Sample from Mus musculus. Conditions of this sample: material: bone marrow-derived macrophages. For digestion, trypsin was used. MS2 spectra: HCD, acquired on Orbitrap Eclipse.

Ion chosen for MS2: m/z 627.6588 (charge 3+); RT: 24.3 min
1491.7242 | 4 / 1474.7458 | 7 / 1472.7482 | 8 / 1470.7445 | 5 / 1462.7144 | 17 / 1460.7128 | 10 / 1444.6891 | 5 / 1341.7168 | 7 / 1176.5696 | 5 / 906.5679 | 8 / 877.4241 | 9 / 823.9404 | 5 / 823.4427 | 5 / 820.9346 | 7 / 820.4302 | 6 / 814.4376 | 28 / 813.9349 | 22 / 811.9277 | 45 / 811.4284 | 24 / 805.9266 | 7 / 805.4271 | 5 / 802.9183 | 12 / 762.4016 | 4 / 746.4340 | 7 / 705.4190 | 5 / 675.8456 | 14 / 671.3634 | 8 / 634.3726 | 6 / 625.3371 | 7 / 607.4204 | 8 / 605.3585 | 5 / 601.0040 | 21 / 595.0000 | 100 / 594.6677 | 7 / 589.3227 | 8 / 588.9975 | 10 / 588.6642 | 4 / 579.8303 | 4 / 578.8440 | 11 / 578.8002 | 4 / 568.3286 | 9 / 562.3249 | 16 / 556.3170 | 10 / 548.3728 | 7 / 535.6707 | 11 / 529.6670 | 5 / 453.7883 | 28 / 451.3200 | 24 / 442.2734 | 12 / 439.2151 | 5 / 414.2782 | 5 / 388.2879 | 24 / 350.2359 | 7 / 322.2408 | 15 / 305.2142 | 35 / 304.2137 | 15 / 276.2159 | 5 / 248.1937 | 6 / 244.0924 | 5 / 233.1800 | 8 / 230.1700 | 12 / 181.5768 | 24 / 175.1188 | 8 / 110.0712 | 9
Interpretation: [TMTpro]-HNS[Phospho]HDALDRK[TMTpro]
ID confidence: 99%
Other contenders: none in contention
Formula: C64[13C]14H128N21[15N]4O26P | Monoisotopic mass: 1879.9551 Da | Backbone bonds with an ion: 6 of 9 | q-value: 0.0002 | Protein match: Sciellin (Scel, Q9EQG3) | Species: Mus musculus | Neutral mass: 1879.955 Da
Labelled peaks:
110.07 → imm(H)
304.21 → y_2^2
305.21 → intact tag
414.28 → a_1
439.22 → b_5-H3PO4^2
442.27 → b_1
451.32 → y_1
453.79 → y_5^2
556.32 → b_2
579.83 → y_7^2
595.00 → prec-H3PO4^3
607.42 → y_2
625.34 → b_3-H3PO4
671.36 → y_9-H3PO4^2
705.42 → y_3-NH3
762.40 → b_4-H3PO4
877.42 → b_5-H3PO4
906.57 → y_5
1176.57 → b_8-H3PO4
1341.72 → y_9-H3PO4